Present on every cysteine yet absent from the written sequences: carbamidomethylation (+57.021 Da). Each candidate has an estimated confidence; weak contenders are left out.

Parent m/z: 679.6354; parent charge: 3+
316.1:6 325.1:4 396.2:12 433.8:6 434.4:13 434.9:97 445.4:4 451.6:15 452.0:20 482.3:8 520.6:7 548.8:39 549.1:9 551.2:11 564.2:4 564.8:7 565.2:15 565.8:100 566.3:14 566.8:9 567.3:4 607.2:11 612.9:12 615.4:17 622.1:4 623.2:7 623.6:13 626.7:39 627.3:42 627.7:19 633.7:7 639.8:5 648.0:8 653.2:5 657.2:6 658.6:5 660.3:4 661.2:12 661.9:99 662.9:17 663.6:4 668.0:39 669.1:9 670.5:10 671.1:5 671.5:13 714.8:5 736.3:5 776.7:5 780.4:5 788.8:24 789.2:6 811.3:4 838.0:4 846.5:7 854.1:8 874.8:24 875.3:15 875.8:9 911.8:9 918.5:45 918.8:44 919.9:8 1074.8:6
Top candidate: SNSGDNNNRDGDDGSVKSAK
Estimated confidence: probable, 90%
Next best: none
Calculated mass: 2035.8791 Da | Precursor error: +2.6 ppm | Intensity explained: 14% | Residues the ladder does not order: S1-N2, N6-D10, G11-D12, D13-K20
Fragment assignments: y_8++ = 396.2 | y_10++ = 482.3 | y_18+++ = 612.9 | b_12++ = 623.6 | y_15++ = 788.8 | y_16++ = 846.5 | y_17++ = 874.8 | y_18++ = 918.5

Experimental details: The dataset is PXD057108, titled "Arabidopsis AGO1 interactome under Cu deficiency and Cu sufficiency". The sample was taken from Arabidopsis thaliana. Sample conditions: strain: Col-0; material: seedlings; time: 12 days growth; extract: Strep-Tactin affinity purification of TST-AGO1 complexes. Digestion enzyme: trypsin. Instrument = Orbitrap Fusion; fragmentation = CID. Fragment m/z values are accurate only to about 0.5.